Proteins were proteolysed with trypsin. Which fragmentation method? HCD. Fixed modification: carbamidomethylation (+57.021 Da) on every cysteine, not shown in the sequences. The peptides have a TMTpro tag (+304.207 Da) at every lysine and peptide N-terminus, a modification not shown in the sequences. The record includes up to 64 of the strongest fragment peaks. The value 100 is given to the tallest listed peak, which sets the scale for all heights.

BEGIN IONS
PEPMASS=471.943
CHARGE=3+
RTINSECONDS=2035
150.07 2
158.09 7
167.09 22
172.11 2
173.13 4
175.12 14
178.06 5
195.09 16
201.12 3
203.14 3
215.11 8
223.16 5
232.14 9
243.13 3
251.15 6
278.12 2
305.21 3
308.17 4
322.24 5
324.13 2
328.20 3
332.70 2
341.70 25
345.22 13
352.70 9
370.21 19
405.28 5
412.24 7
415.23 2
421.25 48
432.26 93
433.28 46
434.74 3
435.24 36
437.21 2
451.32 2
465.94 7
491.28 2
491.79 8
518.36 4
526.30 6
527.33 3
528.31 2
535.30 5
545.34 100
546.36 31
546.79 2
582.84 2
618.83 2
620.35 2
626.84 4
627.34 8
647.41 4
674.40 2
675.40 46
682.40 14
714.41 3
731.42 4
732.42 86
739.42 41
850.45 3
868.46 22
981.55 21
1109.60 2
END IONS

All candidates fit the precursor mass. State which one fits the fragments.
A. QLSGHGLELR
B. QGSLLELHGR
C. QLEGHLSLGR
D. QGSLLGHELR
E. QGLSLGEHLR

Choose C, QLEGHLSLGR.

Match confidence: very high
Ions assigned: y1-NH3 (158.09); internal GH-CO (167.09); internal LS-CO (173.13); y1 (175.12); internal GH (195.09); internal LS (201.12); y2-NH3 (215.11); internal HL-CO (223.16); y2 (232.14); internal LE (243.13); internal HL (251.15); whole tag (305.21); internal GHL (308.17); internal EGH (324.13); y3-NH3 (328.20); y6-H2O^2+ (332.70); y6^2+ (341.70); y3 (345.22); y7^2+ (370.21); a1 (405.28); y4-NH3 (415.23); y4 (432.26); b1 (433.28); y8^2+ (434.74); b5^2+ (435.24); internal LEGH (437.21); prec-H2O^3+ (465.94); y9^2+ (491.28); b6^2+ (491.79); a2 (518.36); b7-H2O^2+ (526.30); y5-H2O (527.33); y5-NH3 (528.31); b7^2+ (535.30); y5 (545.34); b2 (546.36); b8-H2O^2+ (582.84); b9^2+ (620.35); a3 (647.41); b3 (675.40); y6 (682.40); b4-H2O (714.41); b4 (732.42); y7 (739.42); y8-H2O (850.45); y8 (868.46); y9 (981.55)